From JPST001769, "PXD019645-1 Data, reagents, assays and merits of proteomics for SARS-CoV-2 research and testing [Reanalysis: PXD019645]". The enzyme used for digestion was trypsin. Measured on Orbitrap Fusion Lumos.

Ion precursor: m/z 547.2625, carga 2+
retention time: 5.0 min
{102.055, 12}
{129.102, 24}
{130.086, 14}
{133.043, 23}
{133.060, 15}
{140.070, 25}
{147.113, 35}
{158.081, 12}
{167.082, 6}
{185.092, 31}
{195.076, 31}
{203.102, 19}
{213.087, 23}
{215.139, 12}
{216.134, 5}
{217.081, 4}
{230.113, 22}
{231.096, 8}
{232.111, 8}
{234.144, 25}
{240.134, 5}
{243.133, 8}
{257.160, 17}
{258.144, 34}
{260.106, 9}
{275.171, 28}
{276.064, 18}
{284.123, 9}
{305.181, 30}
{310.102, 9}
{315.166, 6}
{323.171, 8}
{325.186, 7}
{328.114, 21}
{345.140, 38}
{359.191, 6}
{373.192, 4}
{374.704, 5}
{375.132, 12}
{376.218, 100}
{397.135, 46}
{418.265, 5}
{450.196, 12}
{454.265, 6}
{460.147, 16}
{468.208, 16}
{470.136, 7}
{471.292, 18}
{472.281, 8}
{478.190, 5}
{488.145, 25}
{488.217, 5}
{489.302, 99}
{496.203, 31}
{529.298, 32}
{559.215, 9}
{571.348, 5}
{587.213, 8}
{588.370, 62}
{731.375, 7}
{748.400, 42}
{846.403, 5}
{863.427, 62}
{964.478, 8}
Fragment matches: {"147.113": "y1", "275.171": "y2", "376.218": "y3", "489.302": "y4", "588.370": "y5", "748.400": "y6", "374.704": "y6²⁺", "863.427": "y7", "964.478": "y8", "231.096": "b2", "129.102": "y1-H2O", "130.086": "y1-NH3", "257.160": "y2-H2O", "258.144": "y2-NH3", "359.191": "y3-NH3", "471.292": "y4-H2O", "472.281": "y4-NH3", "571.348": "y5-NH3", "731.375": "y6-NH3", "846.403": "y7-NH3", "213.087": "b2-H2O", "328.114": "b3-H2O", "488.145": "b4-H2O", "587.213": "b5-H2O", "102.055": "a1", "203.102": "a2", "215.139": "int(LT)", "217.081": "int(TD)", "230.113": "int(TQ)", "232.111": "int(C(cam)V-CO)", "260.106": "int(C(cam)V)", "276.064": "int(DC(cam))", "373.192": "int(C(cam)VL)", "375.132": "int(DC(cam)V)", "488.217": "int(DC(cam)VL)", "133.043": "imm. C(cam)"}
Possible sequences:
#1 ETDC(cam)VLTQK - confident
Elemental formula: C44H76N12O18S | Theoretical neutral mass: 1092.5121 Da | Share of listed intensity explained: 64% | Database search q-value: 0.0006 | Measured neutral mass: 1092.510 Da | Order not fixed by the main ion series: none